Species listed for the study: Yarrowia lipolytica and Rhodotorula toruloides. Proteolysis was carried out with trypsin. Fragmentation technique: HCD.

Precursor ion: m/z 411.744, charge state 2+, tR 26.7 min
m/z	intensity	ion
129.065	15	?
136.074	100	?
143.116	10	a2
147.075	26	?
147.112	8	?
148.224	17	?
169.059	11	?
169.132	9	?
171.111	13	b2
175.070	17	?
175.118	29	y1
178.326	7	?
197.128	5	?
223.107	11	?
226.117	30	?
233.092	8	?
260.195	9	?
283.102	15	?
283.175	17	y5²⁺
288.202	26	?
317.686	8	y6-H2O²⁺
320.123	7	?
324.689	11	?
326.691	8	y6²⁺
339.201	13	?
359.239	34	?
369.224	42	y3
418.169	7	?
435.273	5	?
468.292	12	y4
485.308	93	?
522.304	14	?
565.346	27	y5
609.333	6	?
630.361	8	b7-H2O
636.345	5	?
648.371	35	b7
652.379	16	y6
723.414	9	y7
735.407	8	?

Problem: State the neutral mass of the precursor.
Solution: Neutral mass: 821.473 Da; formula: (m/z − 1.00728) × 2.

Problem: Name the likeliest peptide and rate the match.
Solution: VASPVPPR, probability 0.99

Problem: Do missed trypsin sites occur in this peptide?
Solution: Missed cleavages: none.

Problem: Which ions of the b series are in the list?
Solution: b2 and b7.

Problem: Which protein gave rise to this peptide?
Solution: Alpha-1,3/1,6-mannosyltransferase ALG2 (AAT19DRAFT_10095, A0A2S9ZZR1, Rhodotorula toruloides), residues 381 to 388; it is shared, with other genes numbering 3.